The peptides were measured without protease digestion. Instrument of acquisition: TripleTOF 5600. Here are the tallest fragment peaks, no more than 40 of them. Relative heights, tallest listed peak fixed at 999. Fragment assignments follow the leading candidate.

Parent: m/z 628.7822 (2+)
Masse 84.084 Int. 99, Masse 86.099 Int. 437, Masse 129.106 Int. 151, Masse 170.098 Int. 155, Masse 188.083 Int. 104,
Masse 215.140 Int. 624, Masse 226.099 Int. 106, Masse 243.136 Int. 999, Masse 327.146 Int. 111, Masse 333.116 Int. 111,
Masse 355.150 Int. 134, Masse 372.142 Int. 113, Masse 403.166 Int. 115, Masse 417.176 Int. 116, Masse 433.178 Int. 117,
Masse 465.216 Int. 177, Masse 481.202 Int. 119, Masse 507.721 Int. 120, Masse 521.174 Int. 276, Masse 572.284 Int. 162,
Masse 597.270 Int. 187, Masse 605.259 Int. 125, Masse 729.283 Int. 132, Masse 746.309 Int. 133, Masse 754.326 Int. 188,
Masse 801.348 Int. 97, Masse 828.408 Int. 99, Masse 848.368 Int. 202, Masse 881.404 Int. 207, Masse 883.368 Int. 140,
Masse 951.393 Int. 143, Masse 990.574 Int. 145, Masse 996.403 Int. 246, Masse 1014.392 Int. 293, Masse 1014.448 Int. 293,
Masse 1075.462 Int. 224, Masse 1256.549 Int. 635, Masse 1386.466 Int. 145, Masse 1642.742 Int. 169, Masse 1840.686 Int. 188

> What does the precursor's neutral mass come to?
1255.550 Da, the result of (m/z minus 1.00728) times 2.

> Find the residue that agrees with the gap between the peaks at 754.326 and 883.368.
Peak-to-peak difference 129.042; matches glutamate (E), residue mass 129.043.

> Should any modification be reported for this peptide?
The answer is no.

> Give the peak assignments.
{"y6": 754.326, "y7 +E": 883.368, "y8++ +M": 507.721, "b2 +LE": 243.136, "b6": 746.309, "b9 +KNS": 1075.462, "y8-H2O": 996.403, "b6-NH3": 729.283, "a2": 215.140, "parent": 1256.549, "Imm-L/I": 86.099}

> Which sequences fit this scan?
LEMEDQKNSY, probability 0.99

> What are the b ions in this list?
b2, b6 and b9.

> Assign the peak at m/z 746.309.
Assignment for m/z 746.309: b6, i.e. the first 6 residues (LEMEDQ), charge 1+.

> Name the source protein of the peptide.
TRAF3-interacting JNK-activating modulator (TRAF3IP3, Q9Y228), residues 270 to 279.

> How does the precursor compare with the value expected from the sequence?
The calculated m/z is 628.7768, so the error is +8.6 ppm.